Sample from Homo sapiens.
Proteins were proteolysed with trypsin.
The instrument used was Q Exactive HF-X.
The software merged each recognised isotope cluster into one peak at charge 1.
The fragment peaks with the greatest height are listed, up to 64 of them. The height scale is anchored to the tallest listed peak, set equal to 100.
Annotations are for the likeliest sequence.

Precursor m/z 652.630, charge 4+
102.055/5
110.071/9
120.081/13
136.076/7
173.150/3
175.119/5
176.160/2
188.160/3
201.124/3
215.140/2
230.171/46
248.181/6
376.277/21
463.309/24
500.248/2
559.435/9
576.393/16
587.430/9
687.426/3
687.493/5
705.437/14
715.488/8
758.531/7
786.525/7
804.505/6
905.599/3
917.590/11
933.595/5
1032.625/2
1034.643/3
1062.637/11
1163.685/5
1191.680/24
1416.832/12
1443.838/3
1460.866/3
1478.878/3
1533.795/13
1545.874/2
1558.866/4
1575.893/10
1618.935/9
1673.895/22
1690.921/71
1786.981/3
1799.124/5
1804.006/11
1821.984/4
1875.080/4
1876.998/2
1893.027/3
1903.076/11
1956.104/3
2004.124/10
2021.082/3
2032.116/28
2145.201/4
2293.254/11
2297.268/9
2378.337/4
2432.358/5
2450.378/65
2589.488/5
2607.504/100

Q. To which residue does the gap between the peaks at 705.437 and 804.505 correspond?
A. The match is valine (V): gap 99.068, residue mass 99.068.

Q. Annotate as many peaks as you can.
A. 376.277 y(1) | 463.309 y(2) | 576.393 y(3) | 705.437 y(4) | 804.505 y(5) | 917.590 y(6) | 1032.625 y(7) | 1416.832 y(10) | 1545.874 y(11) | 1821.984 y(13) | 1893.027 y(14) | 2021.082 y(15) | 587.430 b(1) | 715.488 b(2) | 786.525 b(3) | 933.595 b(4) | 1062.637 b(5) | 1191.680 b(6) | 1460.866 b(8) | 1575.893 b(9) | 1690.921 b(10) | 1804.006 b(11) | 1903.076 b(12) | 2032.116 b(13) | 2145.201 b(14) | 687.426 y(4)-H2O | 1443.838 b(8)-NH3 | 1558.866 b(9)-NH3 | 1673.895 b(10)-NH3 | 1786.981 b(11)-NH3 | 559.435 a(1) | 687.493 a(2) | 758.531 a(3) | 905.599 a(4) | 1034.643 a(5) | 1163.685 a(6) | 1875.080 a(12) | 2004.124 a(13) | 2607.504 parent | 201.124 int. LS | 500.248 int. LRDD | 102.055 imm E | 120.081 imm F | 230.171 whole tag

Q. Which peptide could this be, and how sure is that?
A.
1) (+229.16)-K(+229.16)QAFEELRDDLVELSK(+229.16), probability 0.99

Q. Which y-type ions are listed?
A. y1, y2, y3, y4, y5, y6, y7, y10, y11, y13, y14 and y15.

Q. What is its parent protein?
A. Pumilio homolog 3 (PUM3, Q15397), residues 196 to 211.

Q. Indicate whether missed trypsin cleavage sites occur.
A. 2 in total, after K1 and R8.

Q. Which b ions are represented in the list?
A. b1, b2, b3, b4, b5, b6, b8, b9, b10, b11, b12, b13 and b14.